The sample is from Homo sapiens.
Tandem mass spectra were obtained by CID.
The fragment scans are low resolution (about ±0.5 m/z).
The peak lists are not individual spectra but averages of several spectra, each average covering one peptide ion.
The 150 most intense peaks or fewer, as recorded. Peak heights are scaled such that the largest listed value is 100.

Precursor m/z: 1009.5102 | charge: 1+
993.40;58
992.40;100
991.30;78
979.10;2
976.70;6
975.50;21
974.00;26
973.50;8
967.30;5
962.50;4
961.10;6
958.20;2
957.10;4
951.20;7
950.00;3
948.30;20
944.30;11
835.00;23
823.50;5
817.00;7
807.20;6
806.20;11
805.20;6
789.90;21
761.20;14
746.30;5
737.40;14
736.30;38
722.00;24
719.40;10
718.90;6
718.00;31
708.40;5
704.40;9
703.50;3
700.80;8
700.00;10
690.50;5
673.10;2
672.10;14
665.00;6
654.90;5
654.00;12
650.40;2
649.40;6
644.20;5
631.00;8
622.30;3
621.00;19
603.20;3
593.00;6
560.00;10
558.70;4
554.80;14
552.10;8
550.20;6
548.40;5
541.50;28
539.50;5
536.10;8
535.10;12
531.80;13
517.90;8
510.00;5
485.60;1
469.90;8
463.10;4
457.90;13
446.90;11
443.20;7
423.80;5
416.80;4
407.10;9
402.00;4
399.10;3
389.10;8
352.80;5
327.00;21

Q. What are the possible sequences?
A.
1. WSALYDVR | high

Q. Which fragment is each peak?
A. 389.10 -> y3; 457.90 -> b4; 621.00 -> b5; 835.00 -> b7; 718.00 -> b6-H2O; 736.30 -> y6 or b6; 991.30 -> precursor-H2O; 718.90 -> b6-H2O 13C

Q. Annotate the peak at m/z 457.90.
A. The peak at m/z 457.90 comes from b4, that is, the first 4 residues (WSAL), charge 1+.

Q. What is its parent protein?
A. Ubiquitin-conjugating enzyme E2 C (UBE2C, O00762), residues 122 to 129.

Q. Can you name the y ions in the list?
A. y3.

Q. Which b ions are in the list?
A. b4, b5 and b7.